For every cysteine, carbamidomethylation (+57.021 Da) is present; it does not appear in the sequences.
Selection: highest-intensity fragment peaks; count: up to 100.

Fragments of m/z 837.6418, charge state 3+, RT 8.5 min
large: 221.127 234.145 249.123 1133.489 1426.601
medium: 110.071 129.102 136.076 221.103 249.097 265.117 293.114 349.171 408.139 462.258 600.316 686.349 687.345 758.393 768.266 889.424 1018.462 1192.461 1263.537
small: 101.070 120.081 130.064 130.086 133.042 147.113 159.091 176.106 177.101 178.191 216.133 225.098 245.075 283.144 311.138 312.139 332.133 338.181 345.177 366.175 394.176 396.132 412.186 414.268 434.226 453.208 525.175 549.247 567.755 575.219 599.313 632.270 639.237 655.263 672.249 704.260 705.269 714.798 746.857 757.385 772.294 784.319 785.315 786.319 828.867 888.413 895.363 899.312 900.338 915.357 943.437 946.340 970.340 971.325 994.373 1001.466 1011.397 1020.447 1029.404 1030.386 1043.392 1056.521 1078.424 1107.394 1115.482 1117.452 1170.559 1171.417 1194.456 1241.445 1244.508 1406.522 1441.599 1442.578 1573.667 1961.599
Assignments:
147.113  y1
234.145  y2
434.226  y4
549.247  y5
895.363  y7
1241.445  y10
249.097  b2
396.132  b3
525.175  b4
768.266  b6
899.312  b7
970.340  b8
1107.394  b9
129.102  y1-H2O
130.086  y1-NH3
216.133  y2-H2O
345.177  y3-H2O
332.133  b3-CH4SO
575.219  b5-CH4SO
704.260  b6-CH4SO
1043.392  b9-CH4SO
221.103  a2
101.070  immonium Q
110.071  immonium H
133.042  immonium C(cam)
136.076  immonium Y
159.091  immonium W
Ranking:
1) [-17.0265]-QHM[+15.9949]ENEMAHYACDCWDAESK: firm, 99%
PTMs: cyclisation to pyroglutamate on the N-terminus and oxidation on M3; Formula: C102H143N29O38S4; Mass error: +0.2 ppm; Matched intensity: 27%; Bond coverage: 13 of 19; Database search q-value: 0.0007; Precursor neutral mass: 2509.904 Da; Order not fixed by the main ion series: Q1-H2, N5-E6, A11-D13, C14-W15, A17-E18

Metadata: Conditions of this sample: material: cells. The proteins were cleaved with trypsin. The instrument in this experiment was Orbitrap Fusion Lumos.